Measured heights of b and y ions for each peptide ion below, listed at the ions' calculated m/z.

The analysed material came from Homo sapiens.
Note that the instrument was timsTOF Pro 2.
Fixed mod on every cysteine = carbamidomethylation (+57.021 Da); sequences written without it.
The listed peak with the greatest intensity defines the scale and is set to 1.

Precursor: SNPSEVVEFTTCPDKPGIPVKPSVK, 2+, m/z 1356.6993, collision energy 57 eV
558.3610, 0.30 <y5+>
713.3464, 1.00 <b7+>
754.4822, 0.61 <y7+>
842.3890, 0.53 <b8+>
1090.5051, 0.14 <b10+>

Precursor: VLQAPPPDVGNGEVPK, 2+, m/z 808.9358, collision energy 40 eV
341.2183, 1.00 <b3+>
412.2554, 0.39 <b4+>
509.3082, 0.56 <b5+>
529.2980, 0.44 <y5+>
700.3624, 0.45 <y7+>
799.4308, 0.12 <y8+>
917.5091, 0.24 <b9+>
1011.5106, 0.05 <y10+>
1108.5634, 0.53 <y11+>
1205.6161, 0.56 <y12+>
1276.6532, 0.26 <y13+>

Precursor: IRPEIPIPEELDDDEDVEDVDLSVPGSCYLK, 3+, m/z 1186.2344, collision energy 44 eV
583.2908, 0.60 <y4+>
609.3719, 0.69 <b5+>
727.3444, 0.87 <y6+>
819.5087, 0.54 <b7+>
824.3971, 1.00 <y7+>
923.4655, 0.39 <y8+>
938.9442, 0.49 <b16++>
988.4784, 0.72 <b17++>
1010.4976, 0.45 <y9+>
1045.6040, 0.14 <b9+>
1052.9996, 0.79 <b18++>
1110.5132, 0.95 <b19++>
1123.5817, 0.66 <y10+>
1160.0474, 0.58 <b20++>
1174.6466, 0.40 <b10+>
1274.1029, 0.35 <b22++>
1287.7307, 0.18 <b11+>
1317.6189, 0.54 <b23++>
1337.6770, 0.47 <y12+>
1367.1531, 0.46 <b24++>
1369.5973, 0.85 <y24++>
1452.7039, 0.35 <y13+>
1474.6656, 0.42 <y26++>
1517.7845, 0.56 <b13+>

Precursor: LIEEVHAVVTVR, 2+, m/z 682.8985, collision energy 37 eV
227.1754, 0.47 <b2+>
356.2180, 0.78 <b3+>
474.3035, 0.59 <y4+>
485.2606, 0.68 <b4+>
573.3719, 0.17 <y5+>
644.4090, 0.32 <y6+>
781.4679, 1.00 <y7+>
880.5363, 0.15 <y8+>
1009.5789, 0.11 <y9+>
1138.6215, 0.47 <y10+>

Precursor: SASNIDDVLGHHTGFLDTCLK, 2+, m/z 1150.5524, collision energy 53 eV
521.2752, 0.48 <y4+>
588.2624, 1.00 <b6+>
636.3021, 0.38 <y5+>
896.4546, 0.35 <y7+>
1054.5238, 0.67 <y9+>
1109.5222, 0.55 <b11+>
1347.6288, 0.06 <b13+>
1385.6631, 0.34 <y12+>
1664.8027, 0.46 <b16+>

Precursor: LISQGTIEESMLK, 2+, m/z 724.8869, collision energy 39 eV
478.2694, 0.28 <y4+>
607.3120, 1.00 <y5+>
736.3546, 0.13 <y6+>
842.4618, 0.20 <b8+>
849.4387, 0.32 <y7+>
950.4863, 0.33 <y8+>
1007.5078, 0.49 <y9+>
1222.5984, 0.27 <y11+>

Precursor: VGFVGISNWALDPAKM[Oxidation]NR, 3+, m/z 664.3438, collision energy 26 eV
304.1656, 0.43 <b3+>
403.2340, 0.40 <b4+>
460.2554, 0.36 <b5+>
564.2922, 0.43 <y4+>
666.3299, 0.58 <y11++>
766.3879, 0.35 <y13++>
794.8987, 1.00 <y14++>
844.4329, 0.90 <y15++>
908.9562, 0.27 <b17++>
917.9670, 0.41 <y16++>

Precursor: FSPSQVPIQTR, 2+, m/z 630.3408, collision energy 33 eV
614.3621, 0.68 <y5+>
646.3195, 0.53 <b6+>
713.4305, 1.00 <y6+>
841.4890, 0.46 <y7+>
928.5211, 0.53 <y8+>
1025.5739, 0.37 <y9+>

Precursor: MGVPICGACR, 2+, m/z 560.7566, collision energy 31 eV
288.1376, 0.38 <b3+>
406.1867, 0.51 <y3+>
463.2082, 0.87 <y4+>
623.2388, 0.94 <y5+>
736.3229, 1.00 <y6+>
833.3757, 0.99 <y7+>
989.4655, 0.45 <y9+>

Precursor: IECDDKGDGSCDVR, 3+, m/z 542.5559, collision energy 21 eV
243.1339, 0.23 <b2+>
274.1874, 0.33 <y2+>
318.6421, 0.26 <y5++>
389.2143, 0.21 <y3+>
403.1646, 0.03 <b3+>
467.1846, 0.36 <b8++>
549.2449, 0.24 <y4+>
554.7380, 0.16 <y10++>
612.2515, 0.37 <y11++>
633.2184, 0.09 <b5+>
636.2770, 0.19 <y5+>
676.7401, 0.20 <b12++>
692.2668, 1.00 <y12++>
693.2985, 0.17 <y6+>
756.7881, 0.42 <y13++>
808.3254, 0.21 <y7+>
865.3469, 0.15 <y8+>
990.3833, 0.11 <b9+>

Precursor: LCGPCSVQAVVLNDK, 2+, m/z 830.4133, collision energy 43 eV
262.1397, 0.50 <y2+>
274.1220, 0.56 <b2+>
331.1435, 0.41 <b3+>
376.1827, 0.72 <y3+>
428.1962, 0.13 <b4+>
489.2667, 1.00 <y4+>
588.2269, 0.40 <b5+>
588.3351, 0.69 <y5+>
687.4036, 0.28 <y6+>
758.4407, 0.44 <y7+>
774.3273, 0.42 <b7+>
886.4993, 0.22 <y8+>
902.3859, 0.35 <b8+>
973.4230, 0.35 <b9+>
985.5677, 0.21 <y9+>
1072.4915, 0.28 <b10+>
1072.5997, 0.23 <y10+>
1171.5598, 0.65 <b11+>
1232.6304, 0.45 <y11+>
1284.6439, 0.53 <b12+>
1386.7046, 0.31 <y13+>

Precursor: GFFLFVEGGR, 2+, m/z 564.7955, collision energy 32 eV
289.1619, 0.21 <y3+>
352.1656, 0.24 <b3+>
418.2045, 0.32 <y4+>
465.2496, 0.21 <b4+>
517.2729, 0.67 <y5+>
612.3181, 0.12 <b5+>
664.3413, 1.00 <y6+>
777.4254, 0.19 <y7+>
924.4938, 0.17 <y8+>

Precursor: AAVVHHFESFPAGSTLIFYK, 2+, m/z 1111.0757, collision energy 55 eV
310.1761, 0.77 <y2+>
457.2445, 1.00 <y3+>
478.2773, 0.54 <b5+>
570.3286, 0.57 <y4+>
615.3362, 0.63 <b6+>
683.4127, 0.40 <y5+>
762.4045, 0.85 <b7+>
784.4603, 0.77 <y6+>
891.4471, 0.85 <b8+>
928.5139, 0.68 <y8+>
1125.5476, 0.57 <b10+>
1243.6721, 0.78 <y11+>

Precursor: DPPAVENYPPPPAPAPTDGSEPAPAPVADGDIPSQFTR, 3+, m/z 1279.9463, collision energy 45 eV
609.2878, 0.55 <b6+>
701.8517, 0.40 <y13++>
723.3308, 0.33 <b7+>
735.3784, 0.52 <y6+>
737.3702, 0.30 <y14++>
785.8967, 0.18 <y15++>
848.4625, 0.38 <y7+>
869.9416, 1.00 <y17++>
886.3941, 0.42 <b8+>
983.4469, 0.17 <b9+>
1177.5524, 0.26 <b11+>
1206.5750, 0.18 <y11+>
1247.0983, 0.46 <y25++>
1331.1432, 0.56 <y27++>
1345.6423, 0.28 <b13+>
1402.6962, 0.26 <y13+>
1476.7223, 0.16 <y30++>
1513.7322, 0.09 <b15+>